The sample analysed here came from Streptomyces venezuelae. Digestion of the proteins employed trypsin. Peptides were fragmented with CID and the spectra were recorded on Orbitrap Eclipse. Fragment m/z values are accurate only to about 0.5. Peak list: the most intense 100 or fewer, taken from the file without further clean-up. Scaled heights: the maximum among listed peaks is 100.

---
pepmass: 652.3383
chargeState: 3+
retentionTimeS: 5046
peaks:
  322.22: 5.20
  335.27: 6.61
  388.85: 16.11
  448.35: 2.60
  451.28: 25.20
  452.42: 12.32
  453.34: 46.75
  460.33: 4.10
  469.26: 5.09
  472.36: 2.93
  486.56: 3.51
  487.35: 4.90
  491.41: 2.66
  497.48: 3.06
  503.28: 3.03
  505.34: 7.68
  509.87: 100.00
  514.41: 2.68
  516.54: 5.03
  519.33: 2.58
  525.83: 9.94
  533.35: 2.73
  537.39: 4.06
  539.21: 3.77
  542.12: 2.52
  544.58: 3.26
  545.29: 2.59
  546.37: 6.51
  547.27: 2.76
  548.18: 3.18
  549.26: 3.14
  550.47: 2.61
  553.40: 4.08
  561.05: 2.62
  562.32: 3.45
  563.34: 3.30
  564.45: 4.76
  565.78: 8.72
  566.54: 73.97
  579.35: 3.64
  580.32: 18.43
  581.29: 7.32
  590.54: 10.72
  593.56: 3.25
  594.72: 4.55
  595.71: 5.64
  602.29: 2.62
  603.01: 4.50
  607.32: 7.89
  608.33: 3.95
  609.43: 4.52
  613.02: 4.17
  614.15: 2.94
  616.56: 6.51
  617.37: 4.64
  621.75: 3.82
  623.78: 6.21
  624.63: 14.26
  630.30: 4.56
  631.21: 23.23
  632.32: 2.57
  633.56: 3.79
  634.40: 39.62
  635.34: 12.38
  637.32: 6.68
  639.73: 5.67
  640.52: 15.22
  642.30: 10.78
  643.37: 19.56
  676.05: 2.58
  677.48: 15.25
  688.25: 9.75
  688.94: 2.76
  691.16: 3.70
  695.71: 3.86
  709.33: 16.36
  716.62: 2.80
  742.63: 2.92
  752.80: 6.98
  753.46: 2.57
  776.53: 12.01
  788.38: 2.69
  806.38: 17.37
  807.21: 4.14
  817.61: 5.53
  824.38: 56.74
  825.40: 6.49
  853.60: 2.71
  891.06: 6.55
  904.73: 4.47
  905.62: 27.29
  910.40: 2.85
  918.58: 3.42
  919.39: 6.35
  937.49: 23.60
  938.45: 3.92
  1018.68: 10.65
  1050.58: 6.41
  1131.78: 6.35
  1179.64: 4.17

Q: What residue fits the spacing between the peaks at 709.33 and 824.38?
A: The match is aspartate (D): gap 115.05, residue mass 115.03.

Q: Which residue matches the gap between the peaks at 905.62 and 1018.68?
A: Gap 113.06: leucine or isoleucine (L/I), residue mass 113.08.

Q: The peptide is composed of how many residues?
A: 14 amino acid residues.

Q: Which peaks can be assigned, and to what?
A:
322.22 → y2
451.28 → y3
580.32 → y4
709.33 → y5
824.38 → y6
937.49 → y7
469.26 → y7 2+
1050.58 → y8
525.83 → y8 2+
1179.64 → y9
590.54 → y9 2+
564.45 → b3
677.48 → b4
776.53 → b5
388.85 → b5 2+
905.62 → b6
453.34 → b6 2+
1018.68 → b7
509.87 → b7 2+
1131.78 → b8
566.54 → b8 2+
562.32 → y4-H2O
806.38 → y6-H2O
546.37 → b3-H2O
547.27 → b3-H2O iso1
807.21 → y6-H2O iso1
825.40 → y6 iso1
938.45 → y7 iso1

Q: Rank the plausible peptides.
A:
- (+304.21)-TTGLVELLDEEEM(+15.99)R (0.99)

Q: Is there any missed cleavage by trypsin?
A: Missed sites: 0.

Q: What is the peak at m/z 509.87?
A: The peak at m/z 509.87 belongs to b7 2+, i.e. the first 7 residues (TTGLVEL), charge 2+.

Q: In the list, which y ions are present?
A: y2, y3, y4, y5, y6, y7, y8 and y9.